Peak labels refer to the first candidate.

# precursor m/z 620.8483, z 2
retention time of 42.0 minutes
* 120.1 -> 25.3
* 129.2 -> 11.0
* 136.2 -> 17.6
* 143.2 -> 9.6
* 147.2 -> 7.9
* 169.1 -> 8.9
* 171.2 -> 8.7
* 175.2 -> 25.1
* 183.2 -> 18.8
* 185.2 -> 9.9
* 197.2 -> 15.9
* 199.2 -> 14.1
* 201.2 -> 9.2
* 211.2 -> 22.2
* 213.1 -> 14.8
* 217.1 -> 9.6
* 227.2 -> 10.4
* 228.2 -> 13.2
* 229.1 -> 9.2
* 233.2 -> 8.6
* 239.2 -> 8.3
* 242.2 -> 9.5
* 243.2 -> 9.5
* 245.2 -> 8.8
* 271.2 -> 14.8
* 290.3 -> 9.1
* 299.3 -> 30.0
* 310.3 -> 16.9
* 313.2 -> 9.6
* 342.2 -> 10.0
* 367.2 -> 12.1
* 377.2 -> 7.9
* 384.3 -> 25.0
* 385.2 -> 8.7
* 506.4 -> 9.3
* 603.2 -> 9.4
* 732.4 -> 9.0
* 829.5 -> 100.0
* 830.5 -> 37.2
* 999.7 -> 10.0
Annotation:
129.2: b2
175.2: y1
242.2: b3
271.2: a4
290.3: y2
299.3: b4
384.3: a5
506.4: y4
732.4: y6
829.5: y7
830.5: y7 isotope
999.7: y9
Candidate peptides:
1) AGLGLPLLSEDR (very strong, 99%)
PTMs: none
Chemical formula: C54H93N15O18
Theoretical neutral mass: 1239.6823 Da
Explained intensity: 46%
Bond coverage: 8 of 11
Taxon: Apis mellifera
Order not fixed by the main ion series: A1-G2, S9-E10

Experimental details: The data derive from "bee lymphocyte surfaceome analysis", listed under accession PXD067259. Sampled organism(s): Apis mellifera. The sample: material: hemocytes; extract: cell-surface tryptic shaving peptides. The peptides come from proteins digested with trypsin. The instrument in this experiment was Orbitrap Exploris 240; ions were fragmented by HCD. The fragment scans are low resolution (about ±0.5 m/z).